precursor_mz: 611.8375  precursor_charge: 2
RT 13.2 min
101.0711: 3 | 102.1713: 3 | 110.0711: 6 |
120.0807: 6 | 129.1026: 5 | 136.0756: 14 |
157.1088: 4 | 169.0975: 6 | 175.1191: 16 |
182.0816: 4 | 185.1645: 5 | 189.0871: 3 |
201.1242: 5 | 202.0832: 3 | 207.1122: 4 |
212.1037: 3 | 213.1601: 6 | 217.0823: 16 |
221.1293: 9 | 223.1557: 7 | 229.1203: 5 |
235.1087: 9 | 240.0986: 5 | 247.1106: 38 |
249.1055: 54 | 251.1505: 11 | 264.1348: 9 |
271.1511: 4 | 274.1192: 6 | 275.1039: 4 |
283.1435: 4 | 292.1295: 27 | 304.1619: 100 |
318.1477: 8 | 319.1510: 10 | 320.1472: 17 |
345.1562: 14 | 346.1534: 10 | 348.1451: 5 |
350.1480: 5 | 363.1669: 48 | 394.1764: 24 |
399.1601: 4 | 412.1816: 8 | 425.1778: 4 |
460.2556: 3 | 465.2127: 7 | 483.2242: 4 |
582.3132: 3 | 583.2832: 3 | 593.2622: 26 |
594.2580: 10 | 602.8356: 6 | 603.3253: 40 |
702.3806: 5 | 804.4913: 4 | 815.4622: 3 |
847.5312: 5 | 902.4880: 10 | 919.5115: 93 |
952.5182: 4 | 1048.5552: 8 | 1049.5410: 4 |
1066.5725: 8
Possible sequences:
- RNHLGLIDER: 99%
Elemental formula: C51H87N19O16
Monoisotopic mass: 1221.6578 Da
Precursor error: +2.1 ppm
Backbone bonds with an ion: 7 of 9
Measured neutral mass: 1221.660 Da
Peptide ends: one end was not made by the enzyme
Order taken from the database: G5-I7
Peak assignments: y1 (175.12), y2 (304.16), y6 (702.38), y7 (815.46), y8 (952.52), y9 (1066.57), b2 (271.15), b7 (804.49), b8 (919.51), b8++ (460.26), b9 (1048.56), y1-H2O (157.11), y9-NH3 (1049.54), b8-NH3 (902.49), p-H2O++ (602.84), p-NH3++ (603.33), immonium H (110.07)

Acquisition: Recorded for this sample: organism: Desulfofundulus kuznetsovii; strain: TPOSR; material: cells; genotype: wild type; treatment: electron donor: butanol; dose: 5 mM; medium: sulfate basal medium with cobalt and vitamin B12; time: mid-exponential phase; setting: 55 °C. Protease for the digest: trypsin. Fragmentation: HCD; instrument: Orbitrap Exploris 480.